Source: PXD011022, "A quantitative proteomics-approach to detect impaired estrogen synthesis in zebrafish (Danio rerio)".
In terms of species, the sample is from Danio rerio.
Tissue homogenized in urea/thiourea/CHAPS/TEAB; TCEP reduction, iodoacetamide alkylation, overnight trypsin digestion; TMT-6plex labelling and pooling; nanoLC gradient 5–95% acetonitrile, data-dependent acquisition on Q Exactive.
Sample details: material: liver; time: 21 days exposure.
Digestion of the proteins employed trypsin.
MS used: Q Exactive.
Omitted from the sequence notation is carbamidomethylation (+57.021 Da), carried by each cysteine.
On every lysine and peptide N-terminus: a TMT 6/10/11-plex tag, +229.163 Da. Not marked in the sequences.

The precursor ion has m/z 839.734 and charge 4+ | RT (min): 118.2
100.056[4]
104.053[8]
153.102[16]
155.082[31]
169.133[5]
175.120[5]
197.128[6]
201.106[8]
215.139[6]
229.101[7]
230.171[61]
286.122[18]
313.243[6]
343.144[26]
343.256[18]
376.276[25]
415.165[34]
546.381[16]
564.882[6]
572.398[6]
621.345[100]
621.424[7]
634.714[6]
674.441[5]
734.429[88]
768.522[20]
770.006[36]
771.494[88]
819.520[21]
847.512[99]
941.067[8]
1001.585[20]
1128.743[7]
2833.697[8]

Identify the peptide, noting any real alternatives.
LYDLLPGMELTPMNPVTLKPQGIK
Estimated confidence: 0.99

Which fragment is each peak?
104.053: immonium M
155.082: PG internal
169.133: PV-CO internal
197.128: PV internal
201.106: PM-CO internal
215.139: LT internal
229.101: PM internal
230.171: whole tag
286.122: PGM internal
343.144: PMN internal
343.256: b1+
376.276: y1+
415.165: PGME internal
546.381: y3+
564.882: y6++
572.398: TLK internal
621.345: b3+
621.424: y7++
674.441: y4+
734.429: b4+
768.522: PVTLK internal
770.006: y10++
771.494: y5+
819.520: a5+
847.512: b5+
941.067: y13++
1001.585: b7+
1128.743: y6+

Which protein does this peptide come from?
APOBEC1 complementation factor (a1cf, A0AB32TZ00), residues 428 to 451.